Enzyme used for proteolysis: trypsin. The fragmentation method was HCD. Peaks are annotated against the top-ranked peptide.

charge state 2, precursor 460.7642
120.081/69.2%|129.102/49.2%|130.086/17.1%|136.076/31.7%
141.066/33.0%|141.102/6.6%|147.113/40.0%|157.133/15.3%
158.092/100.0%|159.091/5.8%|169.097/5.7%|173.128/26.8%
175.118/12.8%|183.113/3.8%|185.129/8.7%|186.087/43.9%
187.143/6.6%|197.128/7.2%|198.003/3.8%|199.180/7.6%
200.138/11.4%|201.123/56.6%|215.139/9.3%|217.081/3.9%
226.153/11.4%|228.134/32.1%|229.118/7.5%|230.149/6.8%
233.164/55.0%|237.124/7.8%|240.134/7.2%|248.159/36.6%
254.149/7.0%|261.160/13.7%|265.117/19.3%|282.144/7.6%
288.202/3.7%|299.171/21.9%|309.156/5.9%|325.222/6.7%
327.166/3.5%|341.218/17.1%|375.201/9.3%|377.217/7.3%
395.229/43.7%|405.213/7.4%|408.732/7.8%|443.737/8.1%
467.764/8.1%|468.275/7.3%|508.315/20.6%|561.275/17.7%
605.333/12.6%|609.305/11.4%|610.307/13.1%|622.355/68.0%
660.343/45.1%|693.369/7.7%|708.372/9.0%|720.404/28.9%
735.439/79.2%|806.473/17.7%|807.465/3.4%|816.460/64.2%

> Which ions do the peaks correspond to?
y_1 at 147.113, y_2 at 248.159, y_3 at 395.229, y_4 at 508.315, y_5 at 622.355, y_6 at 735.439, y_7 at 806.473, b_2 at 186.087, b_3 at 299.171, y_1-H2O at 129.102, y_1-NH3 at 130.086, y_2-H2O at 230.149, y_3-H2O at 377.217, y_5-NH3 at 605.333, b_3-NH3 at 282.144, a_2 at 158.092, internal AL-CO at 157.133, internal AL at 185.129, internal LN-CO at 200.138, internal LN at 228.134, internal IF-CO at 233.164, internal IF at 261.160, internal LNI at 341.218, internal NIF at 375.201, imm. F at 120.081

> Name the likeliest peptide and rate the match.
NALNIFTK
ID confidence: 99%

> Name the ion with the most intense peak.
m/z 158.092 is assigned as a_2, that is, the first 2 residues (NA), charge 1+, minus CO.